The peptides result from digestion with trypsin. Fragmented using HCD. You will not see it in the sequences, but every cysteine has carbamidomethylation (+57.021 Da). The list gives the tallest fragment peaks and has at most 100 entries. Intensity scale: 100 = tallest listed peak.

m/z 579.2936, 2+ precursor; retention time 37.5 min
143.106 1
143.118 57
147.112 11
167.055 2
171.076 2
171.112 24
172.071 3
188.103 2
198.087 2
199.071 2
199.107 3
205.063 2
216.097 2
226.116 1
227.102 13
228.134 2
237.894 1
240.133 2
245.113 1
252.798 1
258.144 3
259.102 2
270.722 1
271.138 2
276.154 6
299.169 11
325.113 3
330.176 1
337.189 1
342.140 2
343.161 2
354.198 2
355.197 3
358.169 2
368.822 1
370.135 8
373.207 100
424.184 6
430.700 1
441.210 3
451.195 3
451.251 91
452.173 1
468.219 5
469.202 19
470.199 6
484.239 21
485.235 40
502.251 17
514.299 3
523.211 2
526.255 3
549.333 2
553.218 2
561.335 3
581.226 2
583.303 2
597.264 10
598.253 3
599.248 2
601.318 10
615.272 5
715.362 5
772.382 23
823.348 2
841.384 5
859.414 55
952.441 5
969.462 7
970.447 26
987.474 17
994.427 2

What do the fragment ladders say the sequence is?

Taking the precursor at m/z 579.2936 with its charge of 2+, we get a neutral mass of 1156.573 Da.

We read the y series from the C-terminus, starting from water plus a proton (19.018):
y1 147.112: +128.094 = K
y2 276.154: +129.042 = E
y3 373.207: +97.053 = P
y4 502.251: +129.044 = E
y5 601.318: +99.067 = V
y6 715.362: +114.044 = N
y7 772.382: +57.020 = G
y8 859.414: +87.032 = S
y9 987.474: +128.060 = Q
MH+ exceeds the last y ion by 170.11, corresponding to perhaps A + V, or G + L/I (order unknown)

b series from the N-terminal end, starting value H+ (1.007):
b2 171.112: +170.105 = perhaps A + V, or G + L/I (order unknown)
b3 299.169: +128.057 = Q

Putting the steps together: {170.105}QSGNVEPEK. This is not a full sequence.

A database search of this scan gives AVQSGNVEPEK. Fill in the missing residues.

Gap 170.105 -> AV (170.106)
The whole peptide comes to 1156.572 Da, against 1156.573 measured.

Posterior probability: 99%
Fragment annotation: 147.11: y1 +K, 276.15: y2 +E, 373.21: y3 +P, 502.25: y4 +E, 601.32: y5 +V, 715.36: y6 +N, 772.38: y7 +G, 859.41: y8 +S, 987.47: y9 +Q, 171.11: b2 +AV, 299.17: b3 +Q, 258.14: y2-H2O, 355.20: y3-H2O, 484.24: y4-H2O, 583.30: y5-H2O, 969.46: y9-H2O, 970.45: y9-NH3, 485.24: y9-H2O 2+, 143.12: a2, 172.07: int. GN, 188.10: int. QS-CO, 198.09: int. QS-H2O, 199.11: int. EP-CO, 216.10: int. QS, 227.10: int. EP, 228.13: int. VQ, 259.10: int. SGN, 271.14: int. GNV, 343.16: int. NVE, 358.17: int. SGNV